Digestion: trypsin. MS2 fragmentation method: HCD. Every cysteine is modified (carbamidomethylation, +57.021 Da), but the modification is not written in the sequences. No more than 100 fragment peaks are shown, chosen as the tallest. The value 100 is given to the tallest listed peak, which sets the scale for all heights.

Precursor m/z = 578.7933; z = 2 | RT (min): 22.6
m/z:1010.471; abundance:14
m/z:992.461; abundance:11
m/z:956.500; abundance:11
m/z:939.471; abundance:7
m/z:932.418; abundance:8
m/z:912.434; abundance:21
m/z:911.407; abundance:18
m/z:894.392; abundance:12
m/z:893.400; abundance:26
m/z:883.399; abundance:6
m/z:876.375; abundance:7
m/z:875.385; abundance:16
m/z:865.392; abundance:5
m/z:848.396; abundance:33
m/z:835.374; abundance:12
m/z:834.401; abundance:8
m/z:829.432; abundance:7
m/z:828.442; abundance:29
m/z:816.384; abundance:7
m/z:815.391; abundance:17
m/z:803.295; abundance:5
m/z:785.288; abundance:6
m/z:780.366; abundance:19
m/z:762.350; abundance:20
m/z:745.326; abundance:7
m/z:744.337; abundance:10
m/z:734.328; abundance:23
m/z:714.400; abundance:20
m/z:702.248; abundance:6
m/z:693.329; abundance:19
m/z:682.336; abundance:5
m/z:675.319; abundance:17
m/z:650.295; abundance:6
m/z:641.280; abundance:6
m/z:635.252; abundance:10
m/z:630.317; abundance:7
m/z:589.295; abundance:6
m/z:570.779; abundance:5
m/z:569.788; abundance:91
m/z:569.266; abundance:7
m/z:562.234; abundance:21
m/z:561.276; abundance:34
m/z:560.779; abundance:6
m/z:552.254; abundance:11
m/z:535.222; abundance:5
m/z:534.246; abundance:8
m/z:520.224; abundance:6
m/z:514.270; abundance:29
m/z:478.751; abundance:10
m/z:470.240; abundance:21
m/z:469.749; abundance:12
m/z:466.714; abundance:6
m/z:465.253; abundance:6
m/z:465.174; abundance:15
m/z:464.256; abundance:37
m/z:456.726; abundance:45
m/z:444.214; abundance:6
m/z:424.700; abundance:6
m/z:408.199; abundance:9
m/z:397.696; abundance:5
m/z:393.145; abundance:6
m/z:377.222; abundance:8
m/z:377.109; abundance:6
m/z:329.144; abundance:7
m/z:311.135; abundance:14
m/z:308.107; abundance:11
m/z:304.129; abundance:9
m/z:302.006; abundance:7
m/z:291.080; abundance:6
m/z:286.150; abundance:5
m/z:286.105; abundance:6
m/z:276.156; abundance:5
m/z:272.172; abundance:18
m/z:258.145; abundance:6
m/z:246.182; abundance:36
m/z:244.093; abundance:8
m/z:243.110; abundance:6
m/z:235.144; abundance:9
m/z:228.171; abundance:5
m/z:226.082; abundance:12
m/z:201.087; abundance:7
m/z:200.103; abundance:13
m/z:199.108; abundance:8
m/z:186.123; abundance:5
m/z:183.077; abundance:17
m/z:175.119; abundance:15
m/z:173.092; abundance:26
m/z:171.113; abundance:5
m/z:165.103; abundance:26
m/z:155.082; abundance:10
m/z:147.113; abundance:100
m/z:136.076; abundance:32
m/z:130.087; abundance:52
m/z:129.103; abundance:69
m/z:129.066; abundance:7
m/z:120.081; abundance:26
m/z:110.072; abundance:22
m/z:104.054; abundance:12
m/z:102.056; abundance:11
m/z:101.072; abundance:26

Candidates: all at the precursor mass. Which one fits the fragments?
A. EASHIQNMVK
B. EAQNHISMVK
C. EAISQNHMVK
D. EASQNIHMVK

Candidate B. The matched b and y ions number 10 for A, 15 for B, 10 for C and 10 for D.

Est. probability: 99%
Interpreted peaks: imm. Q at 101.07 | a1 at 102.06 | imm. M at 104.05 | imm. H at 110.07 | y1-H2O at 129.10 | y1-NH3 at 130.09 | y1 at 147.11 | a2 at 173.09 | b2-H2O at 183.08 | internal AQ at 200.10 | b2 at 201.09 | y2-H2O at 228.17 | internal QN at 243.11 | y2 at 246.18 | b3-H2O at 311.14 | b3 at 329.14 | y3 at 377.22 | y4 at 464.26 | y8-H2O++ at 469.75 | y8-NH3++ at 470.24 | y8++ at 478.75 | y9++ at 514.27 | b5-H2O at 562.23 | precursor-H2O++ at 569.79 | b6-H2O at 675.32 | b6 at 693.33 | y6 at 714.40 | b7-H2O at 762.35 | b7 at 780.37 | y7 at 828.44 | b8-H2O at 893.40 | b8 at 911.41 | y8-NH3 at 939.47 | y8 at 956.50 | b9-H2O at 992.46 | b9 at 1010.47